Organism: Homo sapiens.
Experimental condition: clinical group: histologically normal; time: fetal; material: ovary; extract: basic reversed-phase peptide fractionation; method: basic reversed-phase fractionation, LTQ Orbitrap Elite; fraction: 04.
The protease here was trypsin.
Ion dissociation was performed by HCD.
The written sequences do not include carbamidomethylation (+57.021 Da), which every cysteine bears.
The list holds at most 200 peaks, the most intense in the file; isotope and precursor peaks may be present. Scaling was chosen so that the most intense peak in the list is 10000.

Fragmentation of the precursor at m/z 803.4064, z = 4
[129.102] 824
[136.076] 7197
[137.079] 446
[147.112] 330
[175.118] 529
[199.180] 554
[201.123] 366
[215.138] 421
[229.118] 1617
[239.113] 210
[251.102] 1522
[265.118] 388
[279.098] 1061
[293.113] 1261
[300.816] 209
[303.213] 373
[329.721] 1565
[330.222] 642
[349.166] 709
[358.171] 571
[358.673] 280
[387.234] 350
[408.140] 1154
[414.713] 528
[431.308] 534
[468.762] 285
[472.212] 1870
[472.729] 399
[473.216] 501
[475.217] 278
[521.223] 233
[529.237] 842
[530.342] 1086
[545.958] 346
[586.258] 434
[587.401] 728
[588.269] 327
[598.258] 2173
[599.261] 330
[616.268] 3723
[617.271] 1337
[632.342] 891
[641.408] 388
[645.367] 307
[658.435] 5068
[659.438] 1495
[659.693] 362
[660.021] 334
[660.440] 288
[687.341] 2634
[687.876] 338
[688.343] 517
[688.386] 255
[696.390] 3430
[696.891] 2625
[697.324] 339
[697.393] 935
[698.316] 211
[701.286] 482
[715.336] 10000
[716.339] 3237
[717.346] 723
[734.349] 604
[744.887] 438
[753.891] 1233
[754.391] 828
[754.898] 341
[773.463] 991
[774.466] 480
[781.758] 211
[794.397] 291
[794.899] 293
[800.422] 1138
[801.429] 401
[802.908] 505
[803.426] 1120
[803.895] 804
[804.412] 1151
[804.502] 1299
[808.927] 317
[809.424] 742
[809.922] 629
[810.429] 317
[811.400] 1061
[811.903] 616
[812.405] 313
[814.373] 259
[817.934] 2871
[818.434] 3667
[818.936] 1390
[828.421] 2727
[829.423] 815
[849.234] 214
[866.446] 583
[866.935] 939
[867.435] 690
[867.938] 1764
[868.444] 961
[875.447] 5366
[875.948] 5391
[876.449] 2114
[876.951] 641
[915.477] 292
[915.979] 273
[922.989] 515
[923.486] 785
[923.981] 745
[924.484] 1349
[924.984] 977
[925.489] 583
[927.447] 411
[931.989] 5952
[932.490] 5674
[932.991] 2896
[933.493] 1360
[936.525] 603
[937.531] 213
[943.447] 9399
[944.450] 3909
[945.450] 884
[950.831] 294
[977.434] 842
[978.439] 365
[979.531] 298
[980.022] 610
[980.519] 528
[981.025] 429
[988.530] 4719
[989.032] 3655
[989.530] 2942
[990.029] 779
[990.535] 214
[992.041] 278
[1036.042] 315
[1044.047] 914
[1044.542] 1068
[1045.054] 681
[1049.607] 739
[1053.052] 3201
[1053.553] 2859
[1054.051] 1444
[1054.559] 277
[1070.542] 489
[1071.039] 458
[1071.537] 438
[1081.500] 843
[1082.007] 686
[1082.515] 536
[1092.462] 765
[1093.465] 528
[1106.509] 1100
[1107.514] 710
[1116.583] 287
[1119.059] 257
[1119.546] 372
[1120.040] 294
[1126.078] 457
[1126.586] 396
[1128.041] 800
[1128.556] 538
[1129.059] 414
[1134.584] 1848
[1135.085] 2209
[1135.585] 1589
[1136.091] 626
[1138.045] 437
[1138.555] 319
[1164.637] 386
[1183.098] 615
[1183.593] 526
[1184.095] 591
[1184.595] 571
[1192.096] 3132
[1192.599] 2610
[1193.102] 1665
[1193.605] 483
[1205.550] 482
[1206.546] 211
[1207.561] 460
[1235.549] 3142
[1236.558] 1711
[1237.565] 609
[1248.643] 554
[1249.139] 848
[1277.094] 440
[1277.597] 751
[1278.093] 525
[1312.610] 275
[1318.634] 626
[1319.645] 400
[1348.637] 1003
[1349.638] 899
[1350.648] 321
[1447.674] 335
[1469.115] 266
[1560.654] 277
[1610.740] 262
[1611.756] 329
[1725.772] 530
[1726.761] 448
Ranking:
  RAEDGSVIDYELIDQDARDLYDAGVKRK (very high, 99%)
Modifications: none
Monoisotopic mass: 3209.5953 Da
Error: +0.4 ppm
Explained intensity: 84%
Cleavages seen: 21 of 27
From protein: Annexin A2 (ANXA2, P07355)
Residues: 179-206
Precursor neutral mass: 3209.596 Da
Residues the ladder does not order: R1-D4, Q15-D16, A17-R18, G24-V25
Fragment annotation: 129.102 y1-H2O; 136.076 immonium Y; 137.079 immonium Y iso1; 147.112 y1; 201.123 int ID-CO; 229.118 int ID; 251.102 int DY-CO; 265.118 int YE-CO; 279.098 int DY; 293.113 int YE; 303.213 y2; 329.721 y6(2+); 330.222 y6(2+) iso1; 349.166 b7-H2O(2+); 358.171 b7(2+); 358.673 b7(2+) iso1; 387.234 y7(2+); 408.140 int DYE; 414.713 b8(2+); 431.308 y3; 468.762 y8(2+); 472.212 b4; 473.216 b4 iso1; 521.223 int IDYE; 529.237 b5; 587.401 y5; 588.269 a6; 598.258 b6-H2O; 599.261 b6-H2O iso1; 616.268 b6; 617.271 b6 iso1; 641.408 y6-NH3; 658.435 y6; 659.438 y6 iso1; 660.440 y6 iso2; 687.341 a7; 687.876 y12-NH3(2+); 688.343 a7 iso1; 696.390 y12(2+); 696.891 y12(2+) iso1; 697.324 b7-H2O; 697.393 y12(2+) iso2; 698.316 b7-NH3; 715.336 b7; 716.339 b7 iso1; 717.346 b7 iso2; 773.463 y7; 774.466 y7 iso1; 800.422 a8; 801.429 a8 iso1; 808.927 y14-H2O(2+); 809.424 y14-NH3(2+); 809.922 y14-NH3(2+) iso1; 810.429 y14-NH3(2+) iso2; 811.400 b8-NH3; 812.405 b8-NH3 iso1; 817.934 y14(2+); 818.434 y14(2+) iso1; 818.936 y14(2+) iso2; 828.421 b8; 829.423 b8 iso1; 866.446 y15-H2O(2+); 866.935 y15-NH3(2+); 867.435 y15-NH3(2+) iso1; 875.447 y15(2+); 875.948 y15(2+) iso1; 876.449 y15(2+) iso2; 876.951 y15(2+) iso3; 922.989 y16-H2O(2+); 923.486 y16-H2O(2+) iso1; 923.981 y16-H2O(2+) iso2; 924.484 y16-H2O(2+) iso3; 931.989 y16(2+); 932.490 y16(2+) iso1; 932.991 y16(2+) iso2; 933.493 y16(2+) iso3; 936.525 y8; 937.531 y8 iso1; 943.447 b9; 944.450 b9 iso1; 945.450 b9 iso2; 979.531 y17-H2O(2+); 980.022 y17-NH3(2+); 980.519 y17-NH3(2+) iso1; 981.025 y17-NH3(2+) iso2; 988.530 y17(2+); 989.032 y17(2+) iso1; 989.530 y17(2+) iso2; 990.029 y17(2+) iso3; 1044.047 y18-H2O(2+); 1044.542 y18-H2O(2+) iso1; 1049.607 y9; 1053.052 y18(2+); 1053.553 y18(2+) iso1; 1054.051 y18(2+) iso2; 1054.559 y18(2+) iso3; 1081.500 b19(2+); 1082.007 b19(2+) iso1; 1082.515 b19(2+) iso2; 1106.509 b10; 1107.514 b10 iso1; 1126.078 y19-NH3(2+); 1126.586 y19-NH3(2+) iso1; 1134.584 y19(2+); 1135.085 y19(2+) iso1; 1135.585 y19(2+) iso2; 1136.091 y19(2+) iso3; 1138.045 b20(2+); 1138.555 b20(2+) iso1; 1164.637 y10; 1183.098 y20-H2O(2+); 1183.593 y20-H2O(2+) iso1; 1184.095 y20-H2O(2+) iso2; 1184.595 y20-H2O(2+) iso3; 1192.096 y20(2+); 1192.599 y20(2+) iso1; 1193.102 y20(2+) iso2; 1193.605 y20(2+) iso3; 1207.561 a11; 1235.549 b11; 1236.558 b11 iso1; 1237.565 b11 iso2; 1248.643 y21(2+); 1249.139 y21(2+) iso1; 1277.094 b22(2+); 1277.597 b22(2+) iso1; 1278.093 b22(2+) iso2; 1312.610 b23(2+); 1348.637 b12; 1349.638 b12 iso1; 1350.648 b12 iso2